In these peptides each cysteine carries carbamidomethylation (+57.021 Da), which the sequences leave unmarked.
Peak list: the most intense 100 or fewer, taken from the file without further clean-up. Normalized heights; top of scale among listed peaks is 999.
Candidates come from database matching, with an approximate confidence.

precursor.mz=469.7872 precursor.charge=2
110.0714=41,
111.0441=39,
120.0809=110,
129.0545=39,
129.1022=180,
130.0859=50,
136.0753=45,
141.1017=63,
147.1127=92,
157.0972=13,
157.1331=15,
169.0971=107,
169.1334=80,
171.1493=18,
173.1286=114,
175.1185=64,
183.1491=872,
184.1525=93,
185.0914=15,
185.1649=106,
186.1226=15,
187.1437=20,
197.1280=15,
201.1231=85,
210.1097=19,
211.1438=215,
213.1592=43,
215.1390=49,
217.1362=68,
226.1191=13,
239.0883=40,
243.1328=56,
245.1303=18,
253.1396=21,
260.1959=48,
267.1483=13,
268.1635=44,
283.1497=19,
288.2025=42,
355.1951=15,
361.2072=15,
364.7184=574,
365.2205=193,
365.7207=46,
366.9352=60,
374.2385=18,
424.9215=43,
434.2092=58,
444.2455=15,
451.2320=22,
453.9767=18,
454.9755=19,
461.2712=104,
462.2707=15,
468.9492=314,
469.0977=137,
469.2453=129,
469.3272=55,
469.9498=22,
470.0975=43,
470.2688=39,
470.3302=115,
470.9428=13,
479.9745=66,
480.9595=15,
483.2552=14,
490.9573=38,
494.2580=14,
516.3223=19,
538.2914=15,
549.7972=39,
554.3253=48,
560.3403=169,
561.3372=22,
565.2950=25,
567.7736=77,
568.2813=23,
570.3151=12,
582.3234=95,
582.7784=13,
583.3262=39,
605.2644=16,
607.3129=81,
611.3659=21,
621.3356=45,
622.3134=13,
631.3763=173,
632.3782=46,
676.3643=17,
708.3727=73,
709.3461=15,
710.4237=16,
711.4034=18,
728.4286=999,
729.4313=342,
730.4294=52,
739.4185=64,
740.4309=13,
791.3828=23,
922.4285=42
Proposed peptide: PIPAVSNIK (prob. 99%)
Mods: none | Formula: C43H75N11O12 | Matched intensity: 59% | Bonds covered: 7 of 8 | Protein's organism: Homo sapiens | Precursor neutral mass: 937.560 Da | Residues whose order the peaks leave open: P1-I2
Peaks accounted for: y1+ = 147.11 | y2+ = 260.20 | y3+ = 374.24 | y4+ = 461.27 | y5+ = 560.34 | y6+ = 631.38 | y7+ = 728.43 | y7++ = 364.72 | b2+ = 211.14 | y1-H2O+ = 129.10 | y1-NH3+ = 130.09 | y4-NH3+ = 444.25 | y7-H2O+ = 710.42 | y7-NH3+ = 711.40 | a2+ = 183.15 | int. PA-CO = 141.10 | int. PA = 169.10 | int. PAV = 268.16 | int. PAVS = 355.20 | int. PAVSNI = 582.32 | a2+ isotope = 184.15 | y7++ isotope = 365.22 | y7++ 2nd isotope = 365.72 | y4+ isotope = 462.27 | int. PAVSNI isotope = 583.33 | y6+ isotope = 632.38 | y7+ isotope = 729.43 | y7+ 2nd isotope = 730.43

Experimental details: Sample origin: Homo sapiens. Fragmentation used: HCD.